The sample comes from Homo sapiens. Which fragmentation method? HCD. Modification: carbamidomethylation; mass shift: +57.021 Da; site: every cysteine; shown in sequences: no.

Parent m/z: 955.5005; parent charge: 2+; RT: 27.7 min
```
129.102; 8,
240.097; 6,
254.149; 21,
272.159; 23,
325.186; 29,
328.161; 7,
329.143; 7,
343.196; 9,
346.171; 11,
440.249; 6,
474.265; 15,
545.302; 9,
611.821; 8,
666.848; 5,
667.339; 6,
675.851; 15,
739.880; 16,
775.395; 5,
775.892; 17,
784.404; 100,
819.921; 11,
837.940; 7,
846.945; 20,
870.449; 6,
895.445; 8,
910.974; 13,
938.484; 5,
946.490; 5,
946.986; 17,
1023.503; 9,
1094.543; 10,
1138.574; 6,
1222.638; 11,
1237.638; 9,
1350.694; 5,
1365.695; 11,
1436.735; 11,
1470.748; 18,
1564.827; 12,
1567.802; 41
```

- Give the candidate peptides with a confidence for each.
  1. GLTAPPGSKEAEVQAKQQA	99%

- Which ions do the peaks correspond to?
  b3-H2O = 254.149 | b3 = 272.159 | b4-H2O = 325.186 | y3-H2O = 328.161 | y3-NH3 = 329.143 | b4 = 343.196 | y3 = 346.171 | b5 = 440.249 | y4 = 474.265 | y5 = 545.302 | y15-H2O++ = 775.395 | y15-NH3++ = 775.892 | y15++ = 784.404 | y16++ = 819.921 | b17-H2O++ = 837.940 | b17++ = 846.945 | y17++ = 870.449 | b18++ = 910.974 | b10 = 938.484 | prec-H2O++ = 946.490 | prec-NH3++ = 946.986 | b12 = 1138.574 | b13 = 1237.638 | b14 = 1365.695 | b15 = 1436.735 | y14 = 1470.748 | b16 = 1564.827 | y15 = 1567.802

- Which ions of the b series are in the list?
  b3, b4, b5, b10, b12, b13, b14, b15, b16, b17 and b18.

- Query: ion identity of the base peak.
  Peak at m/z 784.404, assigned y15++: the last 15 residues (PPGSKEAEVQAKQQA), charge 2+.